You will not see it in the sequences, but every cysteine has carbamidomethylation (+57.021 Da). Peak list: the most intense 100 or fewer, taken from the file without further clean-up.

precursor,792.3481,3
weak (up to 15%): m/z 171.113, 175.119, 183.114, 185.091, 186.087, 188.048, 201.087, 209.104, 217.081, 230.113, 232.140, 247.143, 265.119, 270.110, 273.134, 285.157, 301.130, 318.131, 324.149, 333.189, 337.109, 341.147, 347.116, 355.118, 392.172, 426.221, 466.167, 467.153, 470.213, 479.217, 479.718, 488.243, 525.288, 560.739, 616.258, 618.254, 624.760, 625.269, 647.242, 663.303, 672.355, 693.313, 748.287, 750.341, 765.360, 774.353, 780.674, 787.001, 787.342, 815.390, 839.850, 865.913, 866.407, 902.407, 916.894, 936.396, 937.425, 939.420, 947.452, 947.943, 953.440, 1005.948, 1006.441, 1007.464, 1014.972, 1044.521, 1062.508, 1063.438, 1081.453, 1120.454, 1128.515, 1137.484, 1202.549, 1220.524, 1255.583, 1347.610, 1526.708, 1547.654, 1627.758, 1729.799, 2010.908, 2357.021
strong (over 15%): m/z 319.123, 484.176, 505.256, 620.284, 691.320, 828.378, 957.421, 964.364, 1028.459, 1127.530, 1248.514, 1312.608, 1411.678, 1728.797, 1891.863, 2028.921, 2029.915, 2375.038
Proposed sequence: CWHYTTDVGQVAEHADICGR
P(correct): 0.99
Mods: only the fixed ones
Calculated monoisotopic mass: 2374.0219 Da
Mass error: +0.2 ppm
Share of listed intensity explained: 82%
Cleavages seen: 18 of 19
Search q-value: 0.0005
Protein match: Isoleucine--tRNA ligase (ileS, A0A7H8U9I7)
Residues: 904-923
Species: Enterobacter cloacae
Stretches of unproven order: C1-W2
Peaks accounted for:
171.113	int VA
175.119	y1
186.087	int GQ
201.087	int AE
209.104	int HA
217.081	int TD
232.140	y2
265.119	int YT
273.134	int HY-CO
285.157	int VGQ
301.130	int HY
318.131	int TTD
319.123	a2
347.116	b2
392.172	y3
466.167	b3-H2O
470.213	y8-H2O++
479.217	y8++
484.176	b3
505.256	y4
620.284	y5
624.760	b10++
647.242	b4
691.320	y6
748.287	b5
828.378	y7
937.425	y17-H2O++
939.420	y8-H2O
957.421	y8
964.364	b7
1014.972	y18++
1028.459	y9
1063.438	b8
1120.454	b9
1127.530	y10
1220.524	a10
1248.514	b10
1255.583	y11
1312.608	y12
1411.678	y13
1526.708	y14
1547.654	b13
1627.758	y15
1728.797	y16
1729.799	y16 13C
1891.863	y17
2010.908	y18-H2O
2028.921	y18
2029.915	y18 13C
2375.038	p

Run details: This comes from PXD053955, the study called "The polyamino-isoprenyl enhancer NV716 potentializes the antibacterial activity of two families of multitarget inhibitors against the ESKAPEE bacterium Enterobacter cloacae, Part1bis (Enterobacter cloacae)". This sample is of Enterobacter cloacae origin. Sample conditions: strain: ATCC 23355; material: cell lysate; extract: streptavidin enrichment of click-labelled proteins. Peptides were produced with trypsin as the protease. Spectra were acquired on Q Exactive Plus. Processing: isotope clusters collapsed and converted to charge 1; other peaks left as measured.